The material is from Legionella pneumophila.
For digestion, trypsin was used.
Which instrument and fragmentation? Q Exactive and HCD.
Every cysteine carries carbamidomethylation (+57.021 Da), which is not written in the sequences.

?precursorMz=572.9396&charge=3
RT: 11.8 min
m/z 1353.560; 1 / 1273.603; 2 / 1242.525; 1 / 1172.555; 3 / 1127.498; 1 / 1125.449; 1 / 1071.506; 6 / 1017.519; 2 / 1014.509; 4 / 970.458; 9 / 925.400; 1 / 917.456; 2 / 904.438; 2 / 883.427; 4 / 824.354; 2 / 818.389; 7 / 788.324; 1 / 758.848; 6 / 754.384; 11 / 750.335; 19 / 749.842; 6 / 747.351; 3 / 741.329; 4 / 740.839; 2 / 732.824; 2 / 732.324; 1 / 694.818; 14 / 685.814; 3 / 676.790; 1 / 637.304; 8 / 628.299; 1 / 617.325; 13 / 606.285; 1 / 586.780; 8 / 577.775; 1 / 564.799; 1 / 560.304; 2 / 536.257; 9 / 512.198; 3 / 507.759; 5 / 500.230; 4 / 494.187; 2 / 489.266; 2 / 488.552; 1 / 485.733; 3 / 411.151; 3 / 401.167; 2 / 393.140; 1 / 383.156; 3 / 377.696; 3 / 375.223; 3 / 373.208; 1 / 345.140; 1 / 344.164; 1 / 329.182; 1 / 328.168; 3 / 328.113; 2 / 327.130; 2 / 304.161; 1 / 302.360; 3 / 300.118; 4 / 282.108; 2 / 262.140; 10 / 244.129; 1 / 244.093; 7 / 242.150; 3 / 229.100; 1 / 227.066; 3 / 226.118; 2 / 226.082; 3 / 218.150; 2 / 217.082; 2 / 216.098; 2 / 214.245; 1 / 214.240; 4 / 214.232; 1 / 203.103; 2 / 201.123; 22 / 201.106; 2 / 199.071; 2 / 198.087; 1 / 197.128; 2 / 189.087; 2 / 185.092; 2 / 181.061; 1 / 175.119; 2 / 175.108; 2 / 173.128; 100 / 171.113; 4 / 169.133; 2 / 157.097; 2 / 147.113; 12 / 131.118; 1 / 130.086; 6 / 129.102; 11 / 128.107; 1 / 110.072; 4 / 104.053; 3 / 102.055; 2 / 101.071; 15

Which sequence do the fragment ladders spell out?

Converting the precursor at m/z 572.9396 (3+) to neutral mass gives 1715.797 Da.

Reading from the C-terminal end, the y series starts at water plus a proton (19.018):
y1 147.113: +128.095 = K
y2 262.140: +115.027 = D
y3 375.223: +113.083 = L/I
y4 489.266: +114.043 = N
y5 560.304: +71.038 = A
y6 617.325: +57.021 = G
y7 754.384: +137.059 = H
y8 883.427: +129.043 = E
y9 970.458: +87.031 = S
y10 1071.506: +101.048 = T
y11 1172.555: +101.049 = T
y12 1273.603: +101.048 = T
Whole peptide (MH+) minus the last y ion: 443.20 = an unassigned stretch

Series: b; read from: N-terminus; start: a proton (1.007):
b2 201.123: +200.116 = a gap that fits L/I + S, or T + V (order open)
b3 329.182: +128.059 = Q
b 747.351: +418.169 = an unassigned stretch

Across the two ladders, b 329.182 to the complement of y 1273.603: 115.03 = D

Putting the steps together: [gap 200.116]QDTTTSEHGANLDK. This is not a full sequence. L stands for leucine or isoleucine, which have the same mass.

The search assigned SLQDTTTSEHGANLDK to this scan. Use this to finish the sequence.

200.116: SL, 200.116 by calculation
Its calculated mass is 1715.796 Da, and the precursor gives 1715.797.

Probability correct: 0.99
Peak identities: 101.071 -> Q immonium; 102.055 -> E immonium; 110.072 -> H immonium; 129.102 -> y1-18; 130.086 -> y1-17; 147.113 -> y1; 173.128 -> a2; 175.108 -> TT-28 internal; 185.092 -> TT-18 internal; 189.087 -> TS internal; 199.071 -> DT-18 internal; 201.123 -> b2; 203.103 -> TT internal; 216.098 -> QD-28 internal; 217.082 -> DT internal; 242.150 -> LQ internal; 244.093 -> QD internal; 244.129 -> y2-18; 262.140 -> y2; 327.130 -> QDT-18 internal; 329.182 -> b3; 345.140 -> QDT internal; 375.223 -> y3; 377.696 -> y7(2+); 485.733 -> y9(2+); 489.266 -> y4; 536.257 -> y10(2+); 560.304 -> y5; 577.775 -> y11-18(2+); 586.780 -> y11(2+); 617.325 -> y6; 628.299 -> b6-18; 637.304 -> y12(2+); 685.814 -> y13-18(2+); 694.818 -> y13(2+); 747.351 -> b7; 749.842 -> y14-18(2+); 750.335 -> y14-17(2+); 754.384 -> y7; 758.848 -> y14(2+); 883.427 -> y8; 970.458 -> y9; 1071.506 -> y10; 1172.555 -> y11; 1273.603 -> y12